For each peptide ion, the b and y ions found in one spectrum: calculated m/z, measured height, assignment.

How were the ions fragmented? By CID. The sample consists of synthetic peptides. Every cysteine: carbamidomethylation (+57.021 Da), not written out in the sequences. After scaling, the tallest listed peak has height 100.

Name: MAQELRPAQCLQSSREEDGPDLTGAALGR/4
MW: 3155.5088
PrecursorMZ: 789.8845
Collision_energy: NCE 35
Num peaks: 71
232.140 1 y2
323.188 3 y7^2
331.143 1 b3
345.224 9 y3
379.730 1 y8^2
416.262 13 y4
449.234 2 b8^2
460.186 3 b4
485.769 5 y10^2
487.299 13 y5
513.263 4 b9^2
514.280 2 y11^2
544.320 74 y6
548.604 2 y16^3
573.270 2 b5
586.291 2 b15^3
593.279 8 b10^2
629.305 5 b16^3
636.315 2 y13^2
645.368 36 y7
649.821 12 b11^2
657.996 3 y19^3
672.319 4 b17^3
700.836 1 y14^2
710.662 7 b18^3
713.850 12 b12^2
729.371 14 b6
754.026 7 y21^3
757.366 10 b13^2
758.452 13 y8
762.020 8 b20^3
777.705 18 y22^3
778.887 6 y15^2
800.882 16 b14^2
810.056 9 y23^3
822.403 4 y16^2
826.424 2 b7
838.057 40 b22^3
862.089 19 y24^3
865.919 46 y17^2
871.739 100 b23^3
873.479 2 y9
878.933 6 b15^2
890.746 20 b24^3
897.461 2 b8
899.784 11 y25^3
914.425 32 b25^3
929.948 11 y18^2
938.104 31 b26^3
942.798 15 y26^3
943.454 4 b16^2
970.532 8 y10
975.799 10 b27^3
985.484 11 y27^3
986.490 14 y19^2
994.806 7 b28^3
1007.975 6 b17^2
1009.163 5 y28^3
1025.520 6 b9
1027.553 4 y11
1065.489 14 b18^2
1066.505 10 y20^2
1094.000 18 b19^2
1130.535 1 y21^2
1142.580 1 y12
1185.550 2 b10
1200.039 29 b21^2
1256.581 12 b22^2
1298.634 1 b11
1307.105 2 b23^2
1406.653 1 b26^2

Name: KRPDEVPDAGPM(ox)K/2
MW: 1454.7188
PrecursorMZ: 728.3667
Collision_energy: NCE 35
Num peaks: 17
285.203 5 b2
391.201 5 y3
448.222 5 y4
497.283 22 b4
519.260 55 y5
626.326 8 b5
634.286 2 y6
655.314 8 b12^2
664.319 22 y12^2
822.447 5 b7
830.408 5 y8
937.474 100 b8
959.450 12 y9
1008.511 10 b9
1065.532 8 b10
1074.477 5 y10
1171.530 12 y11

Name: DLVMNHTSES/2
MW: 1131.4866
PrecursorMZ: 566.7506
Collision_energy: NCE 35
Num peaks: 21
229.118 35 b2
235.092 5 y2
322.124 3 y3
328.187 37 b3
403.161 2 y7^2
406.192 2 b7^2
423.172 5 y4
449.708 7 b8^2
452.695 44 y8^2
459.227 8 b4
509.237 22 y9^2
514.229 100 b9^2
560.231 4 y5
573.270 1 b5
674.274 24 y6
710.329 11 b6
805.315 99 y7
811.377 12 b7
898.409 25 b8
904.383 46 y8
1027.451 23 b9

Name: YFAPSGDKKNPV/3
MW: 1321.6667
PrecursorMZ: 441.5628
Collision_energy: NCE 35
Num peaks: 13
215.139 4 y2
293.190 2 y5^2
311.139 16 b2
329.182 1 y3
382.176 5 b3
422.730 9 y8^2
433.706 5 b8^2
471.256 12 y9^2
497.753 4 b9^2
506.775 100 y10^2
580.309 28 y11^2
585.372 1 y5
603.301 1 b11^2

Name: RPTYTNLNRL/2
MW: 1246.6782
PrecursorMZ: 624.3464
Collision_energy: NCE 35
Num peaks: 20
254.161 7 b2
288.203 1 y2
355.209 2 b3
367.185 2 b6^2
402.246 3 y3
423.727 3 b7^2
447.246 1 y7^2
480.749 2 b8^2
515.330 6 y4
518.272 6 b4
546.296 17 y9^2
558.799 100 b9^2
629.373 2 y5
730.421 6 y6
733.363 14 b6
846.447 19 b7
893.484 6 y7
960.490 16 b8
994.532 5 y8
1091.584 42 y9

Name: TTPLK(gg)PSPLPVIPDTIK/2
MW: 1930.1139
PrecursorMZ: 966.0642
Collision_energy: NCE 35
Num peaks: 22
361.245 2 y3
413.239 1 b4
573.324 17 y5
573.830 2 b10^2
655.377 14 b5
686.408 4 y6
759.948 10 y13^2
816.490 1 y14^2
836.469 1 b15^2
839.462 1 b7
865.017 97 y15^2
882.529 8 y8
893.011 1 b16^2
915.540 1 y16^2
936.515 1 b8
1049.599 4 b9
1092.666 4 y10
1179.698 2 y11
1245.720 3 b11
1276.751 100 y12
1358.804 12 b12
1518.889 2 y13

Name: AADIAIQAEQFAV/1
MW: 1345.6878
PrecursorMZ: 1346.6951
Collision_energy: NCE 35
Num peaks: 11
442.230 1 b5
555.314 2 b6
683.372 5 b7
754.409 8 b8
792.389 7 y7
883.452 16 b9
905.473 2 y8
976.510 2 y9
1011.511 21 b10
1158.579 100 b11
1229.616 83 b12

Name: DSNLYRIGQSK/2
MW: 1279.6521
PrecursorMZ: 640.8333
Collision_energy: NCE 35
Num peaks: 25
203.066 1 b2
234.145 6 y2
317.109 6 b3
344.709 2 y6^2
419.225 11 y4
426.240 5 y7^2
430.193 6 b4
431.725 6 b7^2
460.235 1 b8^2
482.782 6 y8^2
524.265 2 b9^2
532.309 14 y5
539.804 20 y9^2
567.781 5 b10^2
583.320 100 y10^2
593.257 5 b5
688.410 18 y6
749.358 18 b6
851.473 36 y7
862.442 11 b7
919.463 7 b8
964.557 8 y8
1047.522 18 b9
1078.600 2 y9
1134.554 11 b10